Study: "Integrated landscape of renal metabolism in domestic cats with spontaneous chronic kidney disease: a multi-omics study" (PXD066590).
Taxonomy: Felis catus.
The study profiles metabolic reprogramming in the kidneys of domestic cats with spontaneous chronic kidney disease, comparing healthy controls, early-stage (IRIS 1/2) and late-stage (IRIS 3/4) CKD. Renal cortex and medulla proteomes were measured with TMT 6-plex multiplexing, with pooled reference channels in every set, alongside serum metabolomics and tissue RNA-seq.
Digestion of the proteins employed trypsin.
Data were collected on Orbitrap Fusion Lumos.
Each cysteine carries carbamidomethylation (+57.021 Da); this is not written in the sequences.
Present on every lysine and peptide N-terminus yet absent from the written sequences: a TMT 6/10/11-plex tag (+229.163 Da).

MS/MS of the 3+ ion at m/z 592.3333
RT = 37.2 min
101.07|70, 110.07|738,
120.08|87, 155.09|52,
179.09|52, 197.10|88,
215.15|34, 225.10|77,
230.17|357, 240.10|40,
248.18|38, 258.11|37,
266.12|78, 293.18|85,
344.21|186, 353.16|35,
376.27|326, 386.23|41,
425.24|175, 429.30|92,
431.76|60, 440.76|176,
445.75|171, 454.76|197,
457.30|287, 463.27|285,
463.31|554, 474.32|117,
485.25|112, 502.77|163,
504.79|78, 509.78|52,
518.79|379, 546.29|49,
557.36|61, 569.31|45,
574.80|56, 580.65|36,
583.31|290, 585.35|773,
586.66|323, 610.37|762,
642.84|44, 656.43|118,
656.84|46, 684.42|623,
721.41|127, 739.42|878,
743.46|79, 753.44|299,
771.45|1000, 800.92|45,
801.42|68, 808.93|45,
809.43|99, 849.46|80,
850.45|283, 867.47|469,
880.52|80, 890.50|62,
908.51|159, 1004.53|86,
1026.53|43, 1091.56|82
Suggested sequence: NIQVSHQEFSK - confident
Modifications: only the fixed ones
Molecular formula: C73[13C]8H129N19[15N]2O23
Bonds covered: 10 of 10
Taxon: Felis catus
Residues whose order the peaks leave open: none
Peaks accounted for: 771.45 = b5 | 739.42 = y4 | 585.35 = b3 | 610.37 = y3 | 110.07 = immonium H | 684.42 = b4 | 463.31 = y2 | 867.47 = y5 | 518.79 = b7++ | 230.17 = intact tag | 376.27 = y1 | 586.66 = p-NH3+++ | 753.44 = b5-H2O | 583.31 = b8++ | 457.30 = b2 | 850.45 = y5-NH3 | 454.76 = b6++ | 344.21 = b1 | 425.24 = y5-H2O++ | 445.75 = b6-H2O++ | 502.77 = y6++ | 908.51 = b6 | 721.41 = y4-H2O | 656.43 = a4 | 429.30 = a2 | 197.10 = internal-SH-CO | 120.08 = immonium F | 1004.53 = y6 | 1091.56 = y7 | 849.46 = y5-H2O | 880.52 = a6 | 743.46 = a5 | 266.12 = internal-HQ | 225.10 = internal-SH | 101.07 = immonium Q | 890.50 = b6-H2O | 557.36 = a3 | 574.80 = b8-NH3++ | 509.78 = b7-H2O++ | 546.29 = y7++ | 656.84 = b9++ | 240.10 = internal-QE-H2O | 258.11 = internal-QE | 353.16 = internal-SHQ